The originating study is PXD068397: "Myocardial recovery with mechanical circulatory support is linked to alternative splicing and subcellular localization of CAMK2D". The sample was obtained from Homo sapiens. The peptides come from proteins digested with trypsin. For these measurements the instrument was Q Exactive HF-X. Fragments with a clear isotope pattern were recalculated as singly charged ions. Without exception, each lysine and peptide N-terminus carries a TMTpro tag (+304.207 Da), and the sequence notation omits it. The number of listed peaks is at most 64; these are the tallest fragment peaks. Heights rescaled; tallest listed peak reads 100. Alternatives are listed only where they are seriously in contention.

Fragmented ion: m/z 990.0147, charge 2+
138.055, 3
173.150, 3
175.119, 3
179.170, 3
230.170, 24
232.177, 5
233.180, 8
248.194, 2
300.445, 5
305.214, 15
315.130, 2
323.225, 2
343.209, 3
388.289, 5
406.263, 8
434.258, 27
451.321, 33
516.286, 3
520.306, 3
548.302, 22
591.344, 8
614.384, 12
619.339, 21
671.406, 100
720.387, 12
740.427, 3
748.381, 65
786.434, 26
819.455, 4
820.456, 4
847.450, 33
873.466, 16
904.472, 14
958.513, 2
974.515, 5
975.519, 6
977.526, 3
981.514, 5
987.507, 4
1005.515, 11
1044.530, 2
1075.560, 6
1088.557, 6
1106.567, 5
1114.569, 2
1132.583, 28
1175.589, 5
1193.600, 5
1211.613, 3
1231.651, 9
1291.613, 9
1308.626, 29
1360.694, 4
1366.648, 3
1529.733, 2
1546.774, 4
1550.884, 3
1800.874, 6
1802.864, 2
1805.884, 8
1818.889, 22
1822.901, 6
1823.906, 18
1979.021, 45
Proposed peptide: ENAEVGTTSN(+0.98)GYK (confident)
Theoretical neutral mass: 1978.0140 Da; Backbone bonds with an ion: 12 of 12; Protein's organism: Homo sapiens; Observed mass: 1978.015 Da; Order taken from the database: none
Marked peaks:
* 451.321 = y1
* 614.384 = y2
* 671.406 = y3
* 786.434 = y4
* 873.466 = y5
* 974.515 = y6
* 1075.560 = y7
* 1132.583 = y8
* 1231.651 = y9
* 1360.694 = y10
* 434.258 = b1
* 548.302 = b2
* 619.339 = b3
* 748.381 = b4
* 847.450 = b5
* 904.472 = b6
* 1005.515 = b7
* 1106.567 = b8
* 1193.600 = b9
* 1308.626 = b10
* 1114.569 = y8-H2O
* 987.507 = b7-H2O
* 1088.557 = b8-H2O
* 1175.589 = b9-H2O
* 406.263 = a1
* 520.306 = a2
* 591.344 = a3
* 720.387 = a4
* 819.455 = a5
* 977.526 = a7
* 1979.021 = prec
* 315.130 = NAE internal
* 305.214 = tag ion
* 820.456 = a5 isotope
* 975.519 = y6 isotope